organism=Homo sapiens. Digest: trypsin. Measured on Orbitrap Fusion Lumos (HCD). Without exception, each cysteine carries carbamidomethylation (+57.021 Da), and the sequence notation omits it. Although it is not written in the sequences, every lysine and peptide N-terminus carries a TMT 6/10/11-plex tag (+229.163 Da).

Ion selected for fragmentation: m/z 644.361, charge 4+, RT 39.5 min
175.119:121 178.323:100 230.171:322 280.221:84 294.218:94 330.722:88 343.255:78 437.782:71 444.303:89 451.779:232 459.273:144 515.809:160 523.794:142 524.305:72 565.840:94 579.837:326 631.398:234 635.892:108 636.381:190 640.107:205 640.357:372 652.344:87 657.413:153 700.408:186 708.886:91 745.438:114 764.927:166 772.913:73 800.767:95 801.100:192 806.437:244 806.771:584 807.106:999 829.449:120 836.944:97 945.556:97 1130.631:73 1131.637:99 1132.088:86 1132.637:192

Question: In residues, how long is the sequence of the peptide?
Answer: Peptide length = 14 residues.

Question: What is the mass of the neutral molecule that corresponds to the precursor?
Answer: In daltons, 2573.415, from (m/z − 1.00728) × 4.

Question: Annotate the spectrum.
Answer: 175.119 -> y1 +R, 330.722 -> y3²⁺ +QK, 459.273 -> y5²⁺ +QE, 523.794 -> y6²⁺ +E, 652.344 -> y8²⁺ +QE, 708.886 -> y9²⁺ +L, 772.913 -> y10²⁺ +Q, 836.944 -> y11²⁺ +Q, 294.218 -> b1²⁺ +K, 451.779 -> b3²⁺ +WE, 515.809 -> b4²⁺ +Q, 579.837 -> b5²⁺ +Q, 636.381 -> b6²⁺ +L, 700.408 -> b7²⁺ +Q, 764.927 -> b8²⁺ +E, 829.449 -> b9²⁺ +E, 640.107 -> p-NH3⁴⁺, 230.171 -> intact tag, 640.357 -> p-NH3⁴⁺ isotope

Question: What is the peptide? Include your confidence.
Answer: {"KWEQQLQEEQEQKR": "99%"}
Likely also present: LTVNPGTK [z=2] - 444.303 -> b2, 631.398 -> y4, 657.413 -> b4, 745.438 -> y5, 945.556 -> y7